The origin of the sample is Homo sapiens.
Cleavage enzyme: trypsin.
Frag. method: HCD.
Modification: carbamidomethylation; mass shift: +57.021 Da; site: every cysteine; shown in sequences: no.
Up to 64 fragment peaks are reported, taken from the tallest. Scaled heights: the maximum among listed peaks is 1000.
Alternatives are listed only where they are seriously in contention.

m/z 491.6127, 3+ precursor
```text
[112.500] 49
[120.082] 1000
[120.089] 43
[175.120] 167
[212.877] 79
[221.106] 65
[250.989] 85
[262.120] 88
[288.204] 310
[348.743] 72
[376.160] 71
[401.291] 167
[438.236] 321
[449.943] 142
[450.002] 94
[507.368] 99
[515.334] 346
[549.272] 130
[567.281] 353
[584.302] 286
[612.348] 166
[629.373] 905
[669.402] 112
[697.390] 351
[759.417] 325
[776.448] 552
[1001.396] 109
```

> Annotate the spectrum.
175.120 = y1, 288.204 = y2, 401.291 = y3, 515.334 = y4, 629.373 = y5, 776.448 = y6, 584.302 = b5, 697.390 = b6, 612.348 = y5-NH3, 759.417 = y6-NH3, 438.236 = b4-H2O, 567.281 = b5-NH3, 262.120 = int. FN, 120.082 = F immonium

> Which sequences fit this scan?
[+42.0106]-KDVAQIFNNILR
Chance of being right: 99%
Competing matches: none

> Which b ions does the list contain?
b5 and b6.